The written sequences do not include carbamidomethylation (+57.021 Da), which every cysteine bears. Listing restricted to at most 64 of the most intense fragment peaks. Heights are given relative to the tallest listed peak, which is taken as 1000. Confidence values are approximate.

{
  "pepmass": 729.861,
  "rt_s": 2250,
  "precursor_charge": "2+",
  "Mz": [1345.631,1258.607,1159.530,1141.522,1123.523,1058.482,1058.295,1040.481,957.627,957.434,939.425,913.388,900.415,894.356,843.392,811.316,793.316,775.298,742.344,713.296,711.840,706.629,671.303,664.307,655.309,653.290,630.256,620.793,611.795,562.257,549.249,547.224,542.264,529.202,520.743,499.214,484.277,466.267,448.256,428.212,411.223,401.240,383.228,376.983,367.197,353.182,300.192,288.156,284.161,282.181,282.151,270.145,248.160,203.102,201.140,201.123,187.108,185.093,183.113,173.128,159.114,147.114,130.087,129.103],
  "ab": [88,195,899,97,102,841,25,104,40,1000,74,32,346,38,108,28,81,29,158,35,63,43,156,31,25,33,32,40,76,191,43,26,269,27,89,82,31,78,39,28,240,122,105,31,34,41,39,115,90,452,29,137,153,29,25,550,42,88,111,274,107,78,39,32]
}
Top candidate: LSVTTGGTAEMYTK
Confidence: 0.99
Also possible: nothing close
Modified residues: none | Matched intensity: 83% | Cleavages seen: 13 of 13 | Neutral mass: 1457.707 Da
Peak labels: 147.114 y1 | 248.160 y2 | 411.223 y3 | 542.264 y4 | 671.303 y5 | 742.344 y6 | 843.392 y7 | 900.415 y8 | 957.434 y9 | 1058.482 y10 | 1159.530 y11 | 1258.607 y12 | 1345.631 y13 | 201.123 b2 | 300.192 b3 | 401.240 b4 | 129.103 y1-H2O | 130.087 y1-NH3 | 653.290 y5-H2O | 939.425 y9-H2O | 1040.481 y10-H2O | 520.743 y10-H2O++ | 1141.522 y11-H2O | 620.793 y12-H2O++ | 183.113 b2-H2O | 282.181 b3-H2O | 383.228 b4-H2O | 484.277 b5-H2O | 173.128 a2 | 159.114 internal SV-CO | 185.093 internal TT-H2O | 187.108 internal SV | 203.102 internal TT | 270.145 internal SVT-H2O | 288.156 internal SVT

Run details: Biological source: Homo sapiens. Fragment ions were generated by HCD.